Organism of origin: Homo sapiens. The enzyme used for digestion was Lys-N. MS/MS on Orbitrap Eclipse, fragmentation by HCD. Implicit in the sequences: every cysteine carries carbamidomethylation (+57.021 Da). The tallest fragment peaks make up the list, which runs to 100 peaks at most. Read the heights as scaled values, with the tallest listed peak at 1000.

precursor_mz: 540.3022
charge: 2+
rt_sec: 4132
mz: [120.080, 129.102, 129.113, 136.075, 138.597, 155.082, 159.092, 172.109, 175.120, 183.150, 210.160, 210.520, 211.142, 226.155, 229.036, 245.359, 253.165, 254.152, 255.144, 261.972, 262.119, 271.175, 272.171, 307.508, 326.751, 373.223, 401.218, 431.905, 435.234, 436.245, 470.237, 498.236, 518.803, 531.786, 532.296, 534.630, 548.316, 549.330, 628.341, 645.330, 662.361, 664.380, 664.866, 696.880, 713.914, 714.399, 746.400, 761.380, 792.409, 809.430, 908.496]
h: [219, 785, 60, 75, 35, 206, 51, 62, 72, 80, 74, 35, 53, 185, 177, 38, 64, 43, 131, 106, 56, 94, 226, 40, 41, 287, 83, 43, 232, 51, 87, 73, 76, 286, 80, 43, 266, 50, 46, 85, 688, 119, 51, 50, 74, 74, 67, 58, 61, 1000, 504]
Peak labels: 809.430: y6 | 662.361: y5 | 908.496: y7 | 531.786: p-NH3++ | 548.316: y4 | 435.234: y3 | 272.171: y2 | 120.080: Imm-F | 255.144: y2-NH3 | 271.175: b2 | 645.330: y5-NH3 | 401.218: b3-NH3 | 136.075: Imm-Y | 175.120: y1 | 253.165: b2-H2O | 172.109: b1 | 792.409: y6-NH3 | 129.113: Imm-R | 262.119: int. FN | 628.341: b5-NH3 | 254.152: b2-NH3
Ranking: {"[+43.0058]-KVFNLYPR": "90%"}
Modified residues: carbamylation on the N-terminus
Elemental formula: C51H78N14O12
Theoretical neutral mass: 1078.5924 Da
Cleavages seen: 7 of 7
Protein match: Dihydropyrimidinase-related protein 2 (DPYSL2, Q16555)
Protein's organism: Homo sapiens